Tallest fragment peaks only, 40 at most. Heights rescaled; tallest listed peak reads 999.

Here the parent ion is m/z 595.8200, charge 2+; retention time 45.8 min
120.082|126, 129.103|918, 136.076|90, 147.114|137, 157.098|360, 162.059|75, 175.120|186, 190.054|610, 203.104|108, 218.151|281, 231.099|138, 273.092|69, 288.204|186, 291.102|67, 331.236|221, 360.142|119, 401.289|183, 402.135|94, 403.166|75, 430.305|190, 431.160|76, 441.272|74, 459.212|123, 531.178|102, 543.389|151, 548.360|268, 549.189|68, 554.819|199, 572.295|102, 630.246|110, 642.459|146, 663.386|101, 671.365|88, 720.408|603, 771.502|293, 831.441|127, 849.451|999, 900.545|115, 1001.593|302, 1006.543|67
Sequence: (ac)-M(ox)TEEVIVIAK
ID confidence: 0.99
PTMs: acetylation on the N-terminus and oxidation on M1
Calculated mass: 1189.6264 Da
From protein: Cytoplasmic protein NCK2 (NCK2, O43639)
Protein positions: 1-10
Species: Homo sapiens
Observed mass: 1189.625 Da
Identified fragments:
- 129.103: y1-H2O
- 147.114: y1
- 162.059: a1
- 190.054: b1
- 218.151: y2
- 273.092: b2-H2O
- 291.102: b2
- 331.236: y3
- 360.142: int TEE
- 402.135: b3-H2O
- 430.305: y4
- 441.272: int EVIV
- 459.212: int TEEV
- 531.178: b4-H2O
- 543.389: y5
- 549.189: b4
- 630.246: b5-H2O
- 642.459: y6
- 771.502: y7
- 900.545: y8
- 1001.593: y9

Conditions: Taxonomy: Homo sapiens. Enzymatic digestion was performed using trypsin. Fragmentation was carried out by HCD.